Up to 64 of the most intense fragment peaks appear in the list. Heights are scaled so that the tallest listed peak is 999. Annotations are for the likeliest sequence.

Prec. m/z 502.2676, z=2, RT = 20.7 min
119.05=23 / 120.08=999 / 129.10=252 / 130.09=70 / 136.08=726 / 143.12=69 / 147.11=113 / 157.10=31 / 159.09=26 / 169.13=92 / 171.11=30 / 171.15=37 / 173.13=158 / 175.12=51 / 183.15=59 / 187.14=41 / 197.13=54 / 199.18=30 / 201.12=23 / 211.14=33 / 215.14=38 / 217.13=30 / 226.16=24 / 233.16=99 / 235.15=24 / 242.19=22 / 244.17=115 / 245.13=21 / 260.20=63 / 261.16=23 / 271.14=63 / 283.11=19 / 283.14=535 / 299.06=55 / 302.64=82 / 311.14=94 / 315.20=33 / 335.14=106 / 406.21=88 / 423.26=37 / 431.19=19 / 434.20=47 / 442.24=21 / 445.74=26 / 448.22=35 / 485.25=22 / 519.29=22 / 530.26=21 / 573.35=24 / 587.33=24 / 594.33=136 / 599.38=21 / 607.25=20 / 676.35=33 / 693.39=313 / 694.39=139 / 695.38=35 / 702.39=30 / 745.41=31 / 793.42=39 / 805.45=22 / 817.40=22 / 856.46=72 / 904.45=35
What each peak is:
120.08: imm. F
129.10: y1-18
130.09: y1-17
136.08: imm. Y
147.11: y1
157.10: int VG
242.19: y2-18
260.20: y2
271.14: int VGN
283.14: a2
311.14: b2
335.14: int GNY
423.26: y3
434.20: int YVGN
448.22: int GNYL
519.29: y4-18
594.33: y5
693.39: y6
856.46: y7
Top candidate: FYVGNYLK - 99%
PTMs: none
Calculated monoisotopic mass: 1002.5175 Da
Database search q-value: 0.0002
Protein: non-reducing end alpha-L-arabinofuranosidase (LOC100837928, I1INQ8)
Residues: 386-393
Taxon: Brachypodium distachyon
Order not fixed by the main ion series: G4-N5

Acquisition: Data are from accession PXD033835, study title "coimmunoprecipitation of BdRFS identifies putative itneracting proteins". Sampled organism(s): Brachypodium distachyon. Recorded for this sample: material: leaf; health: healthy; extract: co-immunoprecipitation eluate, in-gel trypsin digest. For digestion, trypsin was used. The instrument was Q Exactive HF, and the fragmentation method was HCD.